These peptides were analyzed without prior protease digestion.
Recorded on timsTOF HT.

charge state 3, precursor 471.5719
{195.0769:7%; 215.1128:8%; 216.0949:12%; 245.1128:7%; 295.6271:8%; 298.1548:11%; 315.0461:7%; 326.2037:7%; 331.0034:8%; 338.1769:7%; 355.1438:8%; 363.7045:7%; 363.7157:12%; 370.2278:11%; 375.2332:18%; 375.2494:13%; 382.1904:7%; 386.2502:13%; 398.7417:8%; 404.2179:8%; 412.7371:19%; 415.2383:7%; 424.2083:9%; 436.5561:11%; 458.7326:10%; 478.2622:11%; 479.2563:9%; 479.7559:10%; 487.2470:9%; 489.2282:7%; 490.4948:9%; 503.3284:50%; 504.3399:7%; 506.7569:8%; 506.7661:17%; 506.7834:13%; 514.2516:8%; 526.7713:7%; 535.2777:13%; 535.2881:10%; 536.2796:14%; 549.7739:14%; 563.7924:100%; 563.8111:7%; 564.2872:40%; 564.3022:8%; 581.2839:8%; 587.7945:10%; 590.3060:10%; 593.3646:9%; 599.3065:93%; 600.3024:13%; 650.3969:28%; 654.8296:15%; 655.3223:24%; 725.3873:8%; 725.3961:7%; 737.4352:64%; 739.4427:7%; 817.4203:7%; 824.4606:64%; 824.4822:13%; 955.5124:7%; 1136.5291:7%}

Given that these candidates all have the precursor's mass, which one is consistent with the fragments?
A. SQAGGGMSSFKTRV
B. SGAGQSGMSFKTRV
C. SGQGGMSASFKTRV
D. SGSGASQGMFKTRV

SQAGGGMSSFKTRV, choice A. Number of matched b and y ions: 13 for A, 7 for B, 4 for C and 3 for D.

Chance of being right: 99%
Annotation:
m/z 563.7924: y11++
m/z 599.3065: y12++
m/z 824.4606: y7
m/z 737.4352: y6
m/z 503.3284: y4
m/z 650.3969: y5
m/z 412.7371: y7++
m/z 375.2332: y3
m/z 506.7661: y9++
m/z 654.8296: y13-NH3++
m/z 535.2777: y10++
m/z 386.2502: internal KTR
m/z 216.0949: b2
m/z 478.2622: y8++
m/z 590.3060: y12-H2O++
m/z 404.2179: y7-NH3++
m/z 955.5124: y8
m/z 526.7713: y10-NH3++